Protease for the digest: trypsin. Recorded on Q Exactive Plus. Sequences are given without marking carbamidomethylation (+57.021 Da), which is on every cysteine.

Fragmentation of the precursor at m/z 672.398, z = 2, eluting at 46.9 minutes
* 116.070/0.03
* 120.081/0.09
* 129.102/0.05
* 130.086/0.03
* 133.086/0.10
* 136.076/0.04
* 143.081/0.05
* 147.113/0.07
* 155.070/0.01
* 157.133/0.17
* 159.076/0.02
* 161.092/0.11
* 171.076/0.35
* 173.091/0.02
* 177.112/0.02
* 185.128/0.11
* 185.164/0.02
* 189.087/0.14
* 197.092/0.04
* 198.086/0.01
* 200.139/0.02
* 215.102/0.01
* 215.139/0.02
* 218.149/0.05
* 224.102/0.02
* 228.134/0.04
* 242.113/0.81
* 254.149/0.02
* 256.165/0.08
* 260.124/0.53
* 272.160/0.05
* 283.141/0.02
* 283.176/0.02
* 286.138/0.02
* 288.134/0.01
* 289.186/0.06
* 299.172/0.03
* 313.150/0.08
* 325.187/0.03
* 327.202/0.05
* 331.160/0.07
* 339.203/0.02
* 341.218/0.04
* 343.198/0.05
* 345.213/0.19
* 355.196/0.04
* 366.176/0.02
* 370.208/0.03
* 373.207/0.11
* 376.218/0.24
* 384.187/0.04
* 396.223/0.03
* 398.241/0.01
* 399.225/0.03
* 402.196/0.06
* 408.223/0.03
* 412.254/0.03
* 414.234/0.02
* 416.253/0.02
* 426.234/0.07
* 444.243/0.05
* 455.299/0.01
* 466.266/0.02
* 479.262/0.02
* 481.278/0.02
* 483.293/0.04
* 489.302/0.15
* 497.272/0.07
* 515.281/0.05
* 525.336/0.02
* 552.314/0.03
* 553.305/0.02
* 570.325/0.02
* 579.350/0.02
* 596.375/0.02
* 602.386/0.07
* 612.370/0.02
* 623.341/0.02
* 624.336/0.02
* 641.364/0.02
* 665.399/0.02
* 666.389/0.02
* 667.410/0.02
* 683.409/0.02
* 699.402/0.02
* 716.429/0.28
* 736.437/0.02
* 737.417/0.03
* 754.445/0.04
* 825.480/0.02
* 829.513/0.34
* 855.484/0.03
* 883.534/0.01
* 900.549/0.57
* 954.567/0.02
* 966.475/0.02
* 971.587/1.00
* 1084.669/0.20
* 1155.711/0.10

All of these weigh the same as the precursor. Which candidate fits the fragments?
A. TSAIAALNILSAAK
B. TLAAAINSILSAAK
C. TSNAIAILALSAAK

A: TSAIAALNILSAAK. The b and y ion matches total 18 for A, 9 for B and 8 for C.

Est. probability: 0.99
Peak annotations: 129.102: y_1-H2O | 130.086: y_1-NH3 | 143.081: internal AA | 147.113: y_1 | 157.133: internal AI-CO | 159.076: internal SA | 161.092: a_2 | 171.076: b_2-H2O | 185.128: internal AI | 189.087: b_2 | 200.139: y_2-H2O | 218.149: y_2 | 228.134: internal LN | 242.113: b_3-H2O | 256.165: internal AIA | 260.124: b_3 | 272.160: y_3-NH3 | 289.186: y_3 | 299.172: internal ALN | 327.202: internal AIAA | 341.218: internal LNI | 343.198: internal SAIA | 345.213: a_4 | 355.196: b_4-H2O | 370.208: internal AALN | 373.207: b_4 | 376.218: y_4 | 412.254: internal ALNI | 416.253: a_5 | 426.234: b_5-H2O | 444.243: b_5 | 489.302: y_5 | 497.272: b_6-H2O | 515.281: b_6 | 602.386: y_6 | 699.402: y_7-NH3 | 716.429: y_7 | 829.513: y_8 | 855.484: b_9 | 900.549: y_9 | 954.567: y_10-NH3 | 971.587: y_10 | 1084.669: y_11 | 1155.711: y_12